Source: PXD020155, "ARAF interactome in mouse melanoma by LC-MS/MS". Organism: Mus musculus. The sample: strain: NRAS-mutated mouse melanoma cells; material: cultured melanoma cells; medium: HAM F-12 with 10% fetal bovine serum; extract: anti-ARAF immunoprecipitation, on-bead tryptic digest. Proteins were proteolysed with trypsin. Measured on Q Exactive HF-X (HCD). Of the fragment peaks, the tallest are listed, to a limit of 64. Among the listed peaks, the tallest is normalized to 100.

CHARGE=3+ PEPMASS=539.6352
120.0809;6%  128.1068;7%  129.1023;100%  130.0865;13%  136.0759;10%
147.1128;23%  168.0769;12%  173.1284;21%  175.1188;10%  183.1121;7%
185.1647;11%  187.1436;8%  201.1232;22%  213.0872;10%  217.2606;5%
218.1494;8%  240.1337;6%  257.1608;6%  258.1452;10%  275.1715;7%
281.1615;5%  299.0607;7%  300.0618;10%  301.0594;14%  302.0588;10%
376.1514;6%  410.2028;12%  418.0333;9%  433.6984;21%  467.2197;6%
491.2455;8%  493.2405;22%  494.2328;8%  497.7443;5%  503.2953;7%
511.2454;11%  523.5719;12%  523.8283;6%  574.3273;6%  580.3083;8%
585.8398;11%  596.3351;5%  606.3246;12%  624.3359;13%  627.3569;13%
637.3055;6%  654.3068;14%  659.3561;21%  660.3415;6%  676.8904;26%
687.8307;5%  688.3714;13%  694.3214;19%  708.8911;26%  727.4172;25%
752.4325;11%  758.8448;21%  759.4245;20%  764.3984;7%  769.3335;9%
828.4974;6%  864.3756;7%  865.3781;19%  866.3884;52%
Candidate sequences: {"VTVM[Oxidation]NRVLNATVQR": 0.99}
Modified residues: oxidation on M4
Error: +0.6 ppm
Matched intensity: 26%
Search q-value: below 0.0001
Protein match: HECT domain E3 ubiquitin protein ligase 4 (Hectd4, E9Q2E4)
Residues: 3987-4000
Species: Mus musculus
Stretches of unproven order: N5-L8, T11-Q13
Peaks accounted for:
120.0809;6%[unassigned]  128.1068;7%[unassigned]  129.1023;100%[unassigned]  130.0865;13%[unassigned]  136.0759;10%[unassigned]
147.1128;23%[unassigned]  168.0769;12%[unassigned]  173.1284;21%[a_2]  175.1188;10%[y_1]  183.1121;7%[b_2-H2O]
185.1647;11%[unassigned]  187.1436;8%[unassigned]  201.1232;22%[b_2]  213.0872;10%[unassigned]  217.2606;5%[unassigned]
218.1494;8%[unassigned]  240.1337;6%[unassigned]  257.1608;6%[unassigned]  258.1452;10%[unassigned]  275.1715;7%[unassigned]
281.1615;5%[unassigned]  299.0607;7%[unassigned]  300.0618;10%[unassigned]  301.0594;14%[unassigned]  302.0588;10%[unassigned]
376.1514;6%[unassigned]  410.2028;12%[unassigned]  418.0333;9%[unassigned]  433.6984;21%[unassigned]  467.2197;6%[unassigned]
491.2455;8%[unassigned]  493.2405;22%[unassigned]  494.2328;8%[unassigned]  497.7443;5%[unassigned]  503.2953;7%[y_4]
511.2454;11%[unassigned]  523.5719;12%[unassigned]  523.8283;6%[unassigned]  574.3273;6%[y_5]  580.3083;8%[unassigned]
585.8398;11%[y_10^2]  596.3351;5%[unassigned]  606.3246;12%[unassigned]  624.3359;13%[unassigned]  627.3569;13%[y_11-CH4SO^2]
637.3055;6%[unassigned]  654.3068;14%[unassigned]  659.3561;21%[y_11^2]  660.3415;6%[unassigned]  676.8904;26%[y_12-CH4SO^2]
687.8307;5%[unassigned]  688.3714;13%[y_6]  694.3214;19%[unassigned]  708.8911;26%[y_12^2]  727.4172;25%[y_13-CH4SO^2]
752.4325;11%[unassigned]  758.8448;21%[unassigned]  759.4245;20%[y_13^2]  764.3984;7%[unassigned]  769.3335;9%[unassigned]
828.4974;6%[unassigned]  864.3756;7%[unassigned]  865.3781;19%[unassigned]  866.3884;52%[unassigned]